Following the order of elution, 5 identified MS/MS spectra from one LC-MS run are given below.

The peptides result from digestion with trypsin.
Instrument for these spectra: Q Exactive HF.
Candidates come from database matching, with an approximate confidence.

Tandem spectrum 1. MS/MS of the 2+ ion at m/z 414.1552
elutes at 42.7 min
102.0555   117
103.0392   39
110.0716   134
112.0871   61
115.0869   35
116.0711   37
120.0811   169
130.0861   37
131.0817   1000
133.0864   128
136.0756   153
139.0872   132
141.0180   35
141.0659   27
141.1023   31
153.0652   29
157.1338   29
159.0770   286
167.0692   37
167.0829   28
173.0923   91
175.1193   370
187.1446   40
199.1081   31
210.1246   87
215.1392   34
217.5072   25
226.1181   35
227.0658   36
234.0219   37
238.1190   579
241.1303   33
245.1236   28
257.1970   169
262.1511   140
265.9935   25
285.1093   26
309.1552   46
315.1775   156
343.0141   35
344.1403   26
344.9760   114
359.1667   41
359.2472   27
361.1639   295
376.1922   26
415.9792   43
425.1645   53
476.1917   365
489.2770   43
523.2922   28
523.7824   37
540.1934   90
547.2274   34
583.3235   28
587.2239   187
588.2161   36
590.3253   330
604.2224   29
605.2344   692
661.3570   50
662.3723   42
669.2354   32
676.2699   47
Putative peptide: SAEDCM[+15.9949]R
Chance of being right: 90%
Neutral mass: 826.296 Da
Assigned peaks:
102.0555   117 = immonium E
103.0392   39 = ?
110.0716   134 = ?
112.0871   61 = immonium R-NH3
115.0869   35 = ?
116.0711   37 = ?
120.0811   169 = ?
130.0861   37 = ?
131.0817   1000 = a2
133.0864   128 = ?
136.0756   153 = ?
139.0872   132 = ?
141.0180   35 = ?
141.0659   27 = b2-H2O
141.1023   31 = ?
153.0652   29 = ?
157.1338   29 = ?
159.0770   286 = b2
167.0692   37 = ?
167.0829   28 = ?
173.0923   91 = ?
175.1193   370 = y1
187.1446   40 = ?
199.1081   31 = ?
210.1246   87 = ?
215.1392   34 = ?
217.5072   25 = ?
226.1181   35 = ?
227.0658   36 = ?
234.0219   37 = ?
238.1190   579 = ?
241.1303   33 = ?
245.1236   28 = ?
257.1970   169 = ?
262.1511   140 = ?
265.9935   25 = ?
285.1093   26 = ?
309.1552   46 = ?
315.1775   156 = ?
343.0141   35 = ?
344.1403   26 = ?
344.9760   114 = ?
359.1667   41 = ?
359.2472   27 = ?
361.1639   295 = y3-CH4SO
376.1922   26 = ?
415.9792   43 = ?
425.1645   53 = y3
476.1917   365 = y4-CH4SO
489.2770   43 = ?
523.2922   28 = ?
523.7824   37 = ?
540.1934   90 = y4
547.2274   34 = ?
583.3235   28 = ?
587.2239   187 = ?
588.2161   36 = ?
590.3253   330 = ?
604.2224   29 = ?
605.2344   692 = y5-CH4SO
661.3570   50 = ?
662.3723   42 = ?
669.2354   32 = y5
676.2699   47 = y6-CH4SO

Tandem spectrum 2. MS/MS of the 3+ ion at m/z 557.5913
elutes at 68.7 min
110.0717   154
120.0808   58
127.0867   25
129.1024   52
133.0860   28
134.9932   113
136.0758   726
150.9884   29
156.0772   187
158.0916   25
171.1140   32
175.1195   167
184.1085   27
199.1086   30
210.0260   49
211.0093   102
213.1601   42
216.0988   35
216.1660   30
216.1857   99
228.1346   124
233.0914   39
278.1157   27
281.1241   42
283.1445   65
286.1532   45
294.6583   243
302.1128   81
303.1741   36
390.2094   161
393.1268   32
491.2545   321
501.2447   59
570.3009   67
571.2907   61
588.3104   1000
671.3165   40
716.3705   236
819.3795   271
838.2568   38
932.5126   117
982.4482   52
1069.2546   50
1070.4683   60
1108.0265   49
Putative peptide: GGLYGGPSYCGAPTSQR
Chance of being right: 90%
Neutral mass: 1669.752 Da
Assigned peaks:
110.0717   154 = ?
120.0808   58 = ?
127.0867   25 = ?
129.1024   52 = ?
133.0860   28 = ?
134.9932   113 = ?
136.0758   726 = immonium Y
150.9884   29 = ?
156.0772   187 = ?
158.0916   25 = y1-NH3
171.1140   32 = internal GL
175.1195   167 = y1
184.1085   27 = ?
199.1086   30 = internal PT
210.0260   49 = ?
211.0093   102 = ?
213.1601   42 = ?
216.0988   35 = internal SQ
216.1660   30 = ?
216.1857   99 = ?
228.1346   124 = b3
233.0914   39 = ?
278.1157   27 = internal YGG
281.1241   42 = ?
283.1445   65 = ?
286.1532   45 = y2-NH3
294.6583   243 = y5++
302.1128   81 = ?
303.1741   36 = y2
390.2094   161 = y3
393.1268   32 = ?
491.2545   321 = y4
501.2447   59 = ?
570.3009   67 = y5-H2O
571.2907   61 = y5-NH3
588.3104   1000 = y5
671.3165   40 = b8-H2O
716.3705   236 = y7
819.3795   271 = y8
838.2568   38 = ?
932.5126   117 = ?
982.4482   52 = y9
1069.2546   50 = ?
1070.4683   60 = ?
1108.0265   49 = ?

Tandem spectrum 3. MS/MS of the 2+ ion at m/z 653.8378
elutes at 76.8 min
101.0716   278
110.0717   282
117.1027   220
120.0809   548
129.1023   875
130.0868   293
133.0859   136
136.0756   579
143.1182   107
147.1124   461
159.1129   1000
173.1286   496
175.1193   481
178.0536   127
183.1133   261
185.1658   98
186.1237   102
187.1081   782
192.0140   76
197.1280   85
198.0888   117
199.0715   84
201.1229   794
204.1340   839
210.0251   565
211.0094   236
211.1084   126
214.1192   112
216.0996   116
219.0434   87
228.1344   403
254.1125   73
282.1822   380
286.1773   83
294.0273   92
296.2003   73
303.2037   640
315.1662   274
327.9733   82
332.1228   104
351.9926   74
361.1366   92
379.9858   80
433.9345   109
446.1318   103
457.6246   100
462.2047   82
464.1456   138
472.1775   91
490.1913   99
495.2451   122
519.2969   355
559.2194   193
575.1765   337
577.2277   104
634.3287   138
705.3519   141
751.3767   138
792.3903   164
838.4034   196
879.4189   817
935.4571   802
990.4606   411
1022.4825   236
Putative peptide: LSVQSSADCIVGK
Chance of being right: 90%
Neutral mass: 1305.661 Da
Assigned peaks:
101.0716   278 = immonium Q
110.0717   282 = ?
117.1027   220 = ?
120.0809   548 = ?
129.1023   875 = y1-H2O
130.0868   293 = y1-NH3
133.0859   136 = ?
136.0756   579 = ?
143.1182   107 = ?
147.1124   461 = y1
159.1129   1000 = ?
173.1286   496 = a2
175.1193   481 = ?
178.0536   127 = ?
183.1133   261 = b2-H2O
185.1658   98 = ?
186.1237   102 = y2-H2O
187.1081   782 = y2-NH3
192.0140   76 = ?
197.1280   85 = ?
198.0888   117 = internal QS-H2O
199.0715   84 = ?
201.1229   794 = b2
204.1340   839 = y2
210.0251   565 = ?
211.0094   236 = ?
211.1084   126 = ?
214.1192   112 = ?
216.0996   116 = internal QS
219.0434   87 = internal DC
228.1344   403 = internal VQ
254.1125   73 = ?
282.1822   380 = b3-H2O
286.1773   83 = y3-NH3
294.0273   92 = ?
296.2003   73 = ?
303.2037   640 = y3
315.1662   274 = internal SVQ
327.9733   82 = ?
332.1228   104 = ?
351.9926   74 = ?
361.1366   92 = internal SSAD
379.9858   80 = ?
433.9345   109 = ?
446.1318   103 = ?
457.6246   100 = ?
462.2047   82 = ?
464.1456   138 = ?
472.1775   91 = ?
490.1913   99 = ?
495.2451   122 = y10-H2O++
519.2969   355 = y5
559.2194   193 = ?
575.1765   337 = ?
577.2277   104 = ?
634.3287   138 = y6
705.3519   141 = y7
751.3767   138 = ?
792.3903   164 = y8
838.4034   196 = ?
879.4189   817 = y9
935.4571   802 = ?
990.4606   411 = y10-NH3
1022.4825   236 = ?

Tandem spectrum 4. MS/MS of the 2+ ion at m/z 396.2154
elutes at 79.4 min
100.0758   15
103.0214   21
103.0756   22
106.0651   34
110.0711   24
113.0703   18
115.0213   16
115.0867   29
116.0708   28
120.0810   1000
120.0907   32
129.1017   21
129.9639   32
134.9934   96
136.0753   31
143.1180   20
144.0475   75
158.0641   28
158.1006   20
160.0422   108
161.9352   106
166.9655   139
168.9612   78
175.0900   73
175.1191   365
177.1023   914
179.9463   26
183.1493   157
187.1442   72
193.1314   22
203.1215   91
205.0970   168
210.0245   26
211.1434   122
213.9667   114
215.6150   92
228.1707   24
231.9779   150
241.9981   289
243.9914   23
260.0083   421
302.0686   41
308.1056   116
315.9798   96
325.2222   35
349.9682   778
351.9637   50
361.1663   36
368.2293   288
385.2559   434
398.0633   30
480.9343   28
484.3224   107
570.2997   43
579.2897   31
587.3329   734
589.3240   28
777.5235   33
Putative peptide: GFCVPIR
Chance of being right: 85%
Neutral mass: 790.416 Da
Assigned peaks:
100.0758   15 = ?
103.0214   21 = ?
103.0756   22 = ?
106.0651   34 = ?
110.0711   24 = ?
113.0703   18 = ?
115.0213   16 = ?
115.0867   29 = ?
116.0708   28 = ?
120.0810   1000 = immonium F
120.0907   32 = ?
129.1017   21 = ?
129.9639   32 = ?
134.9934   96 = ?
136.0753   31 = ?
143.1180   20 = ?
144.0475   75 = ?
158.0641   28 = ?
158.1006   20 = ?
160.0422   108 = ?
161.9352   106 = ?
166.9655   139 = ?
168.9612   78 = ?
175.0900   73 = ?
175.1191   365 = y1
177.1023   914 = a2
179.9463   26 = ?
183.1493   157 = internal PI-CO
187.1442   72 = ?
193.1314   22 = ?
203.1215   91 = ?
205.0970   168 = b2
210.0245   26 = ?
211.1434   122 = internal PI
213.9667   114 = ?
215.6150   92 = ?
228.1707   24 = ?
231.9779   150 = ?
241.9981   289 = ?
243.9914   23 = ?
260.0083   421 = ?
302.0686   41 = ?
308.1056   116 = b3
315.9798   96 = ?
325.2222   35 = ?
349.9682   778 = ?
351.9637   50 = ?
361.1663   36 = ?
368.2293   288 = y3-NH3
385.2559   434 = y3
398.0633   30 = ?
480.9343   28 = ?
484.3224   107 = y4
570.2997   43 = ?
579.2897   31 = ?
587.3329   734 = y5
589.3240   28 = ?
777.5235   33 = ?

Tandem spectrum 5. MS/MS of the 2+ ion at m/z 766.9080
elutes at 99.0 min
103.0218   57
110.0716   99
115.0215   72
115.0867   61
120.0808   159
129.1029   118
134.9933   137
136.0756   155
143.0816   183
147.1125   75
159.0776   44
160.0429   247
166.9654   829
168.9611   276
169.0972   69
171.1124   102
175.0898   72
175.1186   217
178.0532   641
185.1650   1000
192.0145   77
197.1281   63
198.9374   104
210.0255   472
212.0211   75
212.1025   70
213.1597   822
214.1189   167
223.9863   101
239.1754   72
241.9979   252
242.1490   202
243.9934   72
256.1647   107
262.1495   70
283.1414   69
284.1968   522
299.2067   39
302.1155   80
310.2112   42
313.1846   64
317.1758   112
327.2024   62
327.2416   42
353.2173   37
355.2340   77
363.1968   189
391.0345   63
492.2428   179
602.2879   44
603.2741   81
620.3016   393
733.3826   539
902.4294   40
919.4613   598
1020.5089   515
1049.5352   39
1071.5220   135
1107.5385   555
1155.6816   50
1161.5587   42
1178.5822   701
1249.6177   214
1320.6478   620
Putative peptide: LVAAASTWLQETSR
Chance of being right: 99%
Elemental formula: C67H109N19O22
Monoisotopic mass: 1531.7995 Da
Precursor error: +1.3 ppm
Bonds covered: 12 of 13
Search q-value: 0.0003
Neutral mass: 1531.801 Da
Assigned peaks:
103.0218   57 = ?
110.0716   99 = ?
115.0215   72 = ?
115.0867   61 = internal AA-CO
120.0808   159 = ?
129.1029   118 = ?
134.9933   137 = ?
136.0756   155 = ?
143.0816   183 = internal AA
147.1125   75 = ?
159.0776   44 = internal AS
160.0429   247 = ?
166.9654   829 = ?
168.9611   276 = ?
169.0972   69 = ?
171.1124   102 = internal VA
175.0898   72 = ?
175.1186   217 = y1
178.0532   641 = ?
185.1650   1000 = a2
192.0145   77 = ?
197.1281   63 = ?
198.9374   104 = ?
210.0255   472 = ?
212.0211   75 = ?
212.1025   70 = ?
213.1597   822 = b2
214.1189   167 = internal AAA
223.9863   101 = ?
239.1754   72 = ?
241.9979   252 = ?
242.1490   202 = internal LQ
243.9934   72 = ?
256.1647   107 = ?
262.1495   70 = y2
283.1414   69 = ?
284.1968   522 = b3
299.2067   39 = ?
302.1155   80 = ?
310.2112   42 = ?
313.1846   64 = internal VAAA
317.1758   112 = ?
327.2024   62 = ?
327.2416   42 = ?
353.2173   37 = ?
355.2340   77 = b4
363.1968   189 = y3
391.0345   63 = ?
492.2428   179 = y4
602.2879   44 = y5-H2O
603.2741   81 = y5-NH3
620.3016   393 = y5
733.3826   539 = y6
902.4294   40 = y7-NH3
919.4613   598 = y7
1020.5089   515 = y8
1049.5352   39 = ?
1071.5220   135 = ?
1107.5385   555 = y9
1155.6816   50 = ?
1161.5587   42 = y10-NH3
1178.5822   701 = y10
1249.6177   214 = y11
1320.6478   620 = y12